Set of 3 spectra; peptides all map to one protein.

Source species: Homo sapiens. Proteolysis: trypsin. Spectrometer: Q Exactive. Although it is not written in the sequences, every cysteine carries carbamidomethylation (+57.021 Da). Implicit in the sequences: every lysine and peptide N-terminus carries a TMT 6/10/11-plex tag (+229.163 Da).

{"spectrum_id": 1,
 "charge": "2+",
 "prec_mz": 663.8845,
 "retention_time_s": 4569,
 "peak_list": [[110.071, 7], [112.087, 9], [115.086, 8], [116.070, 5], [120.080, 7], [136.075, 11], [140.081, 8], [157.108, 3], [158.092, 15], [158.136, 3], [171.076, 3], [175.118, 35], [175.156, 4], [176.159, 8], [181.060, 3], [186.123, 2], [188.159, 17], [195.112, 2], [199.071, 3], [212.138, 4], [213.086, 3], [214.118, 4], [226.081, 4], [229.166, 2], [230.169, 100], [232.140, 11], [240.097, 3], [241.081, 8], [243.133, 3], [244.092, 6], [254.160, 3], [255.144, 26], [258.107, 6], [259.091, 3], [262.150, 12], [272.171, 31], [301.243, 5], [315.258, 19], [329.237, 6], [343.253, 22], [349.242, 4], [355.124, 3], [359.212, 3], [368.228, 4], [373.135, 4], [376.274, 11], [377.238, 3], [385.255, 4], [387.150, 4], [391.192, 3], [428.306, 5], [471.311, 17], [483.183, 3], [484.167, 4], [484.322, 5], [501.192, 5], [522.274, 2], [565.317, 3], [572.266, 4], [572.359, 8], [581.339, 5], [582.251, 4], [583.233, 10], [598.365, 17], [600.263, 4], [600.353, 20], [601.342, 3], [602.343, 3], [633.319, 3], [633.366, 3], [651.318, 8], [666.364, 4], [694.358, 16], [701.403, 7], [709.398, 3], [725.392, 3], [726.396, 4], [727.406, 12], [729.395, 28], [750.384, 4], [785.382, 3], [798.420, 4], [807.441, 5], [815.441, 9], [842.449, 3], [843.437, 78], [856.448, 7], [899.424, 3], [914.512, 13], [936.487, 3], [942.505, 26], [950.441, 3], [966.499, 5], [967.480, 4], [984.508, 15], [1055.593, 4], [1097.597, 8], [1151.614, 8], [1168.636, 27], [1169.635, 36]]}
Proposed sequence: IQEENVIPR (near certain, 99%)
Fragment ions: [(230.17, "intact tag"), (843.44, "b5"), (175.12, "y1"), (272.17, "y2"), (729.40, "b4"), (942.51, "b6"), (255.14, "y2-NH3"), (343.25, "b1"), (600.35, "b3"), (315.26, "a1"), (598.37, "y5"), (471.31, "b2"), (984.51, "y8"), (158.09, "y1-NH3"), (914.51, "a6"), (727.41, "y6"), (815.44, "a5"), (112.09, "imm R-NH3"), (572.36, "a3"), (241.08, "internal-EE-H2O"), (856.45, "y7"), (701.40, "a4"), (258.11, "internal-QE"), (244.09, "internal-EN"), (484.32, "y4"), (501.19, "internal-QEEN"), (966.50, "y8-H2O"), (581.34, "y5-NH3"), (385.26, "y3"), (387.15, "internal-QEE"), (214.12, "internal-NV"), (1055.59, "b7"), (226.08, "internal-EN-H2O"), (373.14, "internal-EEN"), (967.48, "y8-NH3"), (368.23, "y3-NH3"), (709.40, "y6-H2O"), (157.11, "y1-H2O"), (259.09, "internal-EE"), (254.16, "y2-H2O"), (240.10, "internal-QE-H2O"), (355.12, "internal-EEN-H2O"), (186.12, "internal-NV-CO")]

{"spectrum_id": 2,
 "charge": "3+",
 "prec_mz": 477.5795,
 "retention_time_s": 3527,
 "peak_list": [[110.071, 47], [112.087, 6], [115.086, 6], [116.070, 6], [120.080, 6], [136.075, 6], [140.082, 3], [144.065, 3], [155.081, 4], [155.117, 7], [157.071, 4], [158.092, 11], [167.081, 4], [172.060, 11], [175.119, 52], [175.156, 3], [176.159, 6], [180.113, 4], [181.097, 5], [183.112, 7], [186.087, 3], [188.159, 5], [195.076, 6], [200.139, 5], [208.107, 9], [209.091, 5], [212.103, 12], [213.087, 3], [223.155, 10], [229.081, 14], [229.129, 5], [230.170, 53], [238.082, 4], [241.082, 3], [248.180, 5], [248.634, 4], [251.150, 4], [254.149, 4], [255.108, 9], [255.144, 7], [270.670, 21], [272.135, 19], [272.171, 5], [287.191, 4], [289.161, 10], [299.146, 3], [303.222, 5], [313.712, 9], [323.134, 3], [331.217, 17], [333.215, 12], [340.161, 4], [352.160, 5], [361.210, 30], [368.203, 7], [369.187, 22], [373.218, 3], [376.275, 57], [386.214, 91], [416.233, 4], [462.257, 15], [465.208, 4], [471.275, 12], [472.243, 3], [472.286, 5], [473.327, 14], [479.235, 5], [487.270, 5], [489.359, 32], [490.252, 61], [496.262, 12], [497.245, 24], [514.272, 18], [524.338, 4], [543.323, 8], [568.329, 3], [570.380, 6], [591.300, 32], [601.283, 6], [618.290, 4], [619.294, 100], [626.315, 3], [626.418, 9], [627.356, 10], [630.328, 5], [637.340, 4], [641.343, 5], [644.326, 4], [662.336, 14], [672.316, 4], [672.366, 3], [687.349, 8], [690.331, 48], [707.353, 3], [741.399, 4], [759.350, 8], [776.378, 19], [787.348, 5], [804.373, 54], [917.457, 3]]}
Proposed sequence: MEEANIQPNR (near certain, 99%)
Fragment ions: [(619.29, "b3"), (386.21, "y3"), (490.25, "b2"), (804.37, "b5"), (230.17, "intact tag"), (175.12, "y1"), (690.33, "b4"), (591.30, "a3"), (361.21, "b1"), (497.25, "y4-NH3"), (369.19, "y3-NH3"), (776.38, "a5"), (272.14, "y2-NH3"), (514.27, "y4"), (462.26, "a2"), (662.34, "a4"), (212.10, "internal-PN"), (333.22, "a1"), (496.26, "y4-H2O"), (158.09, "y1-NH3"), (627.36, "y5"), (289.16, "y2"), (368.20, "y3-H2O"), (112.09, "imm R-NH3"), (601.28, "b3-H2O"), (787.35, "b5-NH3"), (741.40, "y6"), (340.16, "internal-QPN"), (672.32, "b4-H2O"), (186.09, "internal-AN"), (917.46, "b6"), (472.24, "b2-H2O")]

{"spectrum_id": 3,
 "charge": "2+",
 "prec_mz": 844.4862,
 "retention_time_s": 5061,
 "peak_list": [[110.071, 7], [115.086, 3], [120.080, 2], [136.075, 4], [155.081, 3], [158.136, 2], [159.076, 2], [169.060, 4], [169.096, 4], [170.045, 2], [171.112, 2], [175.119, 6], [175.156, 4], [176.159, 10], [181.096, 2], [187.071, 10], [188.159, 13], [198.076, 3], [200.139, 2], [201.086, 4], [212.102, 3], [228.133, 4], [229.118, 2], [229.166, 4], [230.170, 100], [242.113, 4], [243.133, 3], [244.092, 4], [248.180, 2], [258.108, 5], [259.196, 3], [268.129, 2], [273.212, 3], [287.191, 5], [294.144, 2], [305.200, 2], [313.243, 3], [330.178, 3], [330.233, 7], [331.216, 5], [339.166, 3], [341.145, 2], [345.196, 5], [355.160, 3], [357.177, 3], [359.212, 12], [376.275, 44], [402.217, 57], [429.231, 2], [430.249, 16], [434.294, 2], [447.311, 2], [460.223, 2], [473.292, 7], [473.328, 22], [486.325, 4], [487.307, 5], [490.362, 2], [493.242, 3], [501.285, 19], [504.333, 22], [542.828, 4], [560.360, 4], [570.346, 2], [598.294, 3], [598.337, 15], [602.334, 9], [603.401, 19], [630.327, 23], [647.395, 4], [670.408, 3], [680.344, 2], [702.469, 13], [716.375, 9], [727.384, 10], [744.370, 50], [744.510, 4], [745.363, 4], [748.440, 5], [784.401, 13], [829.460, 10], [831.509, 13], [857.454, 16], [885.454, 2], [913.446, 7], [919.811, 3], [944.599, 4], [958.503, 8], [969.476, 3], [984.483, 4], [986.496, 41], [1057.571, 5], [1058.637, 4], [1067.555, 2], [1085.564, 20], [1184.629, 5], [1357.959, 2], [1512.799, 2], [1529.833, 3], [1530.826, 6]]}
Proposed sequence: GDVENIEVVQK (near certain, 99%)
Fragment ions: [(230.17, "intact tag"), (402.22, "b2"), (744.37, "b5"), (376.28, "y1"), (986.50, "b7"), (630.33, "b4"), (504.33, "y2"), (1085.56, "b8"), (603.40, "y3"), (501.29, "b3"), (857.45, "b6"), (702.47, "y4"), (831.51, "y5"), (829.46, "a6"), (602.33, "a4"), (716.38, "a5"), (958.50, "a7"), (473.29, "a3"), (487.31, "y2-NH3"), (1184.63, "b9"), (1057.57, "a8"), (287.19, "b1"), (944.60, "y6"), (1058.64, "y7"), (228.13, "internal-NI"), (486.33, "y2-H2O"), (244.09, "internal-EN"), (969.48, "b7-NH3"), (357.18, "internal-ENI"), (243.13, "internal-IE"), (259.20, "a1"), (339.17, "internal-ENI-H2O"), (1067.56, "b8-H2O"), (200.14, "internal-NI-CO"), (229.12, "internal-VE")]

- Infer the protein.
  Leucine-rich PPR motif-containing protein, mitochondrial (LRPPRC, P42704).

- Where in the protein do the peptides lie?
  MEEANIQPNR (188-197), IQEENVIPR (981-989), GDVENIEVVQK (1153-1163).

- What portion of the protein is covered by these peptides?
  Sequence coverage is 2% (30 of 1394 residues).